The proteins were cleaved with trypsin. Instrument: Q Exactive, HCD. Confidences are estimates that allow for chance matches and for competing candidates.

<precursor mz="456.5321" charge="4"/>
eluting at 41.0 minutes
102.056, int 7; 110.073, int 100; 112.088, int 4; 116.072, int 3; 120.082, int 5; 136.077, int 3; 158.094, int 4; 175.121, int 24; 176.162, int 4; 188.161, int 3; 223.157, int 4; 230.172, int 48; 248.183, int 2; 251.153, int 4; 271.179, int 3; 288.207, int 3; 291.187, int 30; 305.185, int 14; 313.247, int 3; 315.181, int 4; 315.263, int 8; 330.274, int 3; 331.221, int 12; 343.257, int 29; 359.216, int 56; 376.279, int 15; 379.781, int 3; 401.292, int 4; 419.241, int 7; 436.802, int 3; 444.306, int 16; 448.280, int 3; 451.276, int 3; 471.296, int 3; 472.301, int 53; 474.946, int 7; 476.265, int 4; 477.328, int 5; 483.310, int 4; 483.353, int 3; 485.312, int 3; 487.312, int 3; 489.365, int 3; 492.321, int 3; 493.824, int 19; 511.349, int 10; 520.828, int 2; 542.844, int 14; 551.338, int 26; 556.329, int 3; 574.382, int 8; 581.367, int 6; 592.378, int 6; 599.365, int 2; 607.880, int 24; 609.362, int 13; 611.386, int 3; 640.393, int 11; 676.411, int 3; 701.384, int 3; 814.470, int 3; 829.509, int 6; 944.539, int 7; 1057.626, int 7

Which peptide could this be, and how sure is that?
(tmt)-ELHLDNNK(tmt)LLR
Posterior probability: 99%
Close rivals: n/a

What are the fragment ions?
immonium H: 110.073
b1: 359.216
b2: 472.301
tag ion: 230.172
y7^2: 551.338
y1: 175.121
y8^2: 607.880
y6^2: 493.824
a2: 444.306
b3^2: 305.185
b3: 609.362
a1: 331.221
immonium E: 102.056
b5^2: 419.241
b8^3: 474.946
a3: 581.367
y1-17: 158.094
int(LH-28): 223.157
immonium R-17: 112.088
y3: 401.292
int(LH): 251.153
b6^2: 476.265
y2: 288.207
y9^3: 451.276
int(DNNK(tmt)): 701.384
y2-17: 271.179
y4^2: 379.781
y9^2: 676.411
y5^2: 436.802
y6-17^2: 485.312
y8-17^2: 599.365

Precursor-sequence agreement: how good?
The error is +8.9 ppm, given a calculated m/z of 456.5280.

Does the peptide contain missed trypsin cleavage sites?
Missed cleavage count: 1; located after K8.

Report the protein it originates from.
Decorin (Dcn, P28654, Mus musculus), residues 268 to 278.

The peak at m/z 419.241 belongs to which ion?
At m/z 419.241: b5^2, corresponding to the first 5 residues (ELHLD), charge 2+.